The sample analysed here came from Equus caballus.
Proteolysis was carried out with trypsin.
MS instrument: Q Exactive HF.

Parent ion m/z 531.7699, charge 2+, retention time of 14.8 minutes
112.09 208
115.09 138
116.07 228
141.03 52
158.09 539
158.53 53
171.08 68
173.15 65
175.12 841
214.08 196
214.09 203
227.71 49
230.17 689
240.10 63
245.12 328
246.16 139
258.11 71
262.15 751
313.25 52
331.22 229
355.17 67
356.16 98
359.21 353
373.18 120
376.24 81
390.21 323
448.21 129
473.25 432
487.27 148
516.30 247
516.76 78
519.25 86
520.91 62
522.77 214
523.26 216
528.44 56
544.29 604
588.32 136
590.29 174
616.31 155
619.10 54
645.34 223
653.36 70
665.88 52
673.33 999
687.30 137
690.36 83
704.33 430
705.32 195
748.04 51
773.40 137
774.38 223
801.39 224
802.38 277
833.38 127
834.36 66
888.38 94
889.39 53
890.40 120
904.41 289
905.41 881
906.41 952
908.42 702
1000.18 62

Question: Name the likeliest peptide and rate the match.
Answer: {"[TMT6plex]-ENAEQSR": 0.99}

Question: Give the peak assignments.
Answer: 112.09: immonium R-NH3 | 158.09: y1-NH3 | 175.12: y1 | 230.17: tag ion | 240.10: EQ-H2O internal | 245.12: y2-NH3 | 258.11: EQ internal | 262.15: y2 | 331.22: a1 | 359.21: b1 | 373.18: y3-NH3 | 390.21: y3 | 473.25: b2 | 516.30: a3 | 519.25: y4 | 522.77: precursor-H2O 2+ | 523.26: precursor-NH3 2+ | 544.29: b3 | 590.29: y5 | 645.34: a4 | 673.33: b4 | 687.30: y6-NH3 | 704.33: y6 | 773.40: a5 | 801.39: b5

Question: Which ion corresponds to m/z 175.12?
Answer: m/z 175.12 is assigned as y1, that is, the last residue (R), charge 1+.

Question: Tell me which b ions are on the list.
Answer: b1, b2, b3, b4 and b5.

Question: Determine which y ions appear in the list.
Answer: y1, y2, y3, y4, y5 and y6.

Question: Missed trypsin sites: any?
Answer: No missed sites.